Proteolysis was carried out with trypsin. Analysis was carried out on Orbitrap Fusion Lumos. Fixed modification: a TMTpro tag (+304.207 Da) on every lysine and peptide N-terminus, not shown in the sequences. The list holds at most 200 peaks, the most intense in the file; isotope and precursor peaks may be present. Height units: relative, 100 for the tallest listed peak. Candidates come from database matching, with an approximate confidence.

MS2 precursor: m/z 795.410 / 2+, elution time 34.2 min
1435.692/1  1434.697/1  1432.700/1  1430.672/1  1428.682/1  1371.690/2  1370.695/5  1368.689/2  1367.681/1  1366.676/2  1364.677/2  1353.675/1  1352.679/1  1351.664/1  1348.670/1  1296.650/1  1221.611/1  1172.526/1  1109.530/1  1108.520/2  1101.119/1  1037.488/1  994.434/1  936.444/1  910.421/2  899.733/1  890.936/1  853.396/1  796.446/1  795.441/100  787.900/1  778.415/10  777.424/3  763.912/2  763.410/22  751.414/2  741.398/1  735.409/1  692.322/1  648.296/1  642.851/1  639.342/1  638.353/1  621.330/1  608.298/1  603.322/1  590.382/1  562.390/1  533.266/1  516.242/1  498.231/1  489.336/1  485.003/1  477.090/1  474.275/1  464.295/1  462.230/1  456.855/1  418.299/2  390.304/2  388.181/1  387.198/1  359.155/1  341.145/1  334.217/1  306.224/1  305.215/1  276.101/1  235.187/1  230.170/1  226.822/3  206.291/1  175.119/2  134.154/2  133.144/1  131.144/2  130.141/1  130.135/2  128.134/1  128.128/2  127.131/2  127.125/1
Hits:
- IATM(+15.99)GSTGTSSTR | 90%
Modifications: oxidation on M4 | Chemical formula: C57[13C]7H113N17[15N]2O25S | Calculated mass: 1588.8051 Da | Bonds covered: 6 of 12 | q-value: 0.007 | Neutral mass: 1588.805 Da
Peak annotations: 763.410: parent-CH4SO++; 175.119: y1; 763.912: parent-CH4SO++ M+1; 418.299: b1; 390.304: a1; 131.144: tag reporter; 1108.520: y12-CH4SO; 128.128: tag reporter; 130.135: tag reporter; 134.154: tag reporter; 127.131: tag reporter; 128.134: tag reporter; 127.125: tag reporter; 1172.526: y12; 489.336: b2; 1037.488: y11-CH4SO; 130.141: tag reporter; 533.266: y5-H2O; 1296.650: b11-H2O; 590.382: b3; 608.298: y6; 562.390: a3; 853.396: y9; 305.215: intact tag; 133.144: tag reporter; 692.322: y7-NH3; 1109.530: y12-CH4SO M+1